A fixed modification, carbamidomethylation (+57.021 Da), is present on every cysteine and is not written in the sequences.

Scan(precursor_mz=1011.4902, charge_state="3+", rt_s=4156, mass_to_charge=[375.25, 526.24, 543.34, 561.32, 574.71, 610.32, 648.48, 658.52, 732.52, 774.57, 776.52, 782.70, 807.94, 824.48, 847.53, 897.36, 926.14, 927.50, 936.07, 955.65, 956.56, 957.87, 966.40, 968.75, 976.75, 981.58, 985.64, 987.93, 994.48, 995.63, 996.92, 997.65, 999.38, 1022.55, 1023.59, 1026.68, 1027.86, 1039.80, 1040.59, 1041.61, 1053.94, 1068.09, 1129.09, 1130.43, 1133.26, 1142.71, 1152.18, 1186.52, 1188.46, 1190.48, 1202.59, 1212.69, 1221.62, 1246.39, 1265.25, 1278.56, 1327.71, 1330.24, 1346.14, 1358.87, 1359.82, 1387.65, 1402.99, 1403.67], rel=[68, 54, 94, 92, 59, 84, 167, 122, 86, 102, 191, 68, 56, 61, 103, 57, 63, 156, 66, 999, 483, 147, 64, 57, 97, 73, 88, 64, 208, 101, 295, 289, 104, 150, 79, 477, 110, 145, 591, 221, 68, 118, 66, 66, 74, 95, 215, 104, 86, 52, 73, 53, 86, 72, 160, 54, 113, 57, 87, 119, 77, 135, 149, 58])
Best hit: NNPGQVCPAHWDEGDDTLAPSIDLIGKI
Est. probability: 0.90
Modifications: only the fixed ones
Elemental formula: C131H202N36O45S
Matched peaks: y5 543.34; b6 610.32; y6 658.52; y9 955.65; y9 iso1 956.56; y10 1026.68; y10 iso1 1027.86; b19(2+) or y19-NH3(2+) 1039.80; b22(2+) 1188.46; b25(2+) 1358.87; y26(2+) 1402.99

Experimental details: Species of origin: Cutibacterium granulosum DSM 20700. The peptides result from digestion with trypsin. Run on Orbitrap Fusion Lumos, fragmented with CID. Fragments were measured at unit resolution, so match them within 0.5 m/z.